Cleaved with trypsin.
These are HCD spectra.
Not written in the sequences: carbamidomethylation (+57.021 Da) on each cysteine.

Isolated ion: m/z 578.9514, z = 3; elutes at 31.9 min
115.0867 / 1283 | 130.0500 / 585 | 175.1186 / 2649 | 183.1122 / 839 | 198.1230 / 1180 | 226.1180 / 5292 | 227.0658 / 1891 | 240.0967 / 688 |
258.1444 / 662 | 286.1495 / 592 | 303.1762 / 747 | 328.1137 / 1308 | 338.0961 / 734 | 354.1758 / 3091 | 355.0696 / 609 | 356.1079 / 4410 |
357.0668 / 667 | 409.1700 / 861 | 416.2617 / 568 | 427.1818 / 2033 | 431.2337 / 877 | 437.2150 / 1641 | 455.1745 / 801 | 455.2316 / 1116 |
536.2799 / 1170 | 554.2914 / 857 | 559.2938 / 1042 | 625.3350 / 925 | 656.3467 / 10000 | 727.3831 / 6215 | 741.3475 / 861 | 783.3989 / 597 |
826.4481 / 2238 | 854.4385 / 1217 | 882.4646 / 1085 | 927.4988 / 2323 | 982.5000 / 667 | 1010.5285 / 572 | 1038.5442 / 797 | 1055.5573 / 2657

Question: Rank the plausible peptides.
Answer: (-17.03)-QDEVPQQTVAPQQQR
Probability correct: 99%
Lower-ranked matches: none

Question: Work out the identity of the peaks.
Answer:
| m/z | ion |
|---|---|
| 175.1186 | y1+ |
| 198.1230 | PQ-CO internal |
| 226.1180 | PQ internal |
| 227.0658 | b2+ |
| 286.1495 | y2-NH3+ |
| 303.1762 | y2+ |
| 328.1137 | a3+ |
| 338.0961 | b3-H2O+ |
| 354.1758 | PQQ internal |
| 356.1079 | b3+ |
| 427.1818 | a4+ |
| 431.2337 | y3+ |
| 455.1745 | b4+ |
| 554.2914 | PQQTV internal |
| 559.2938 | y4+ |
| 656.3467 | y5+ |
| 727.3831 | y6+ |
| 826.4481 | y7+ |
| 927.4988 | y8+ |
| 1055.5573 | y9+ |